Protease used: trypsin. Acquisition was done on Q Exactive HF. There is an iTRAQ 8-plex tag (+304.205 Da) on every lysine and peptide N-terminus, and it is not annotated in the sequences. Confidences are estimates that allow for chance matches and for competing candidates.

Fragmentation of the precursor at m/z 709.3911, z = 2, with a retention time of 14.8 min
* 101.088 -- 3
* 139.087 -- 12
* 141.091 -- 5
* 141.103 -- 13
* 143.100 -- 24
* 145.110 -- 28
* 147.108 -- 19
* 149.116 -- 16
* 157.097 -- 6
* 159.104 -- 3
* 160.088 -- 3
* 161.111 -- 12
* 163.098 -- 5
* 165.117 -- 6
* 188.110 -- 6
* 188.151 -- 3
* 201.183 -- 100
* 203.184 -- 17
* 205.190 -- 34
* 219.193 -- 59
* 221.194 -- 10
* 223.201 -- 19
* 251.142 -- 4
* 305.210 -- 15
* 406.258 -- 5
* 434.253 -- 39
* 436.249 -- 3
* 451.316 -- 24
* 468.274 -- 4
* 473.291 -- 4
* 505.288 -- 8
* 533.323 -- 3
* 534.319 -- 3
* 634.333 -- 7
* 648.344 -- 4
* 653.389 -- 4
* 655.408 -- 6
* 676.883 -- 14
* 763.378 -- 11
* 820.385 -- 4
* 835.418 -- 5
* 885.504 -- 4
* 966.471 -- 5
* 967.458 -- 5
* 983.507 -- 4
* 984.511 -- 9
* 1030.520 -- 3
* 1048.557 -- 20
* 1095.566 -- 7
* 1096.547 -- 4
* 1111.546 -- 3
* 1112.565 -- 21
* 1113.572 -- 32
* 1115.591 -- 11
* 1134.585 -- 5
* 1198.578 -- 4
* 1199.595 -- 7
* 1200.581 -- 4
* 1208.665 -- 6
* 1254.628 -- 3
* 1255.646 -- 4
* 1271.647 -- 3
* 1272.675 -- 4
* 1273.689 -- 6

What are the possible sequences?
EAEEGFK
How sure: 99%
Close rivals: -

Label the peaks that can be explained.
451.316 y1, 655.408 y3, 984.511 y6, 434.253 b1, 505.288 b2, 634.333 b3, 763.378 b4, 820.385 b5, 967.458 b6, 406.258 a1, 305.210 cleaved tag

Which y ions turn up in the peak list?
y1, y3 and y6.

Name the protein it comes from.
Protein kinase C and casein kinase substrate in neurons 1b (A0A3Q1ESG8), residues 133 to 139 (other genes whose proteins hold it: 3).

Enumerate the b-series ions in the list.
b1, b2, b3, b4, b5 and b6.

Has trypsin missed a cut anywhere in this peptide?
None were missed.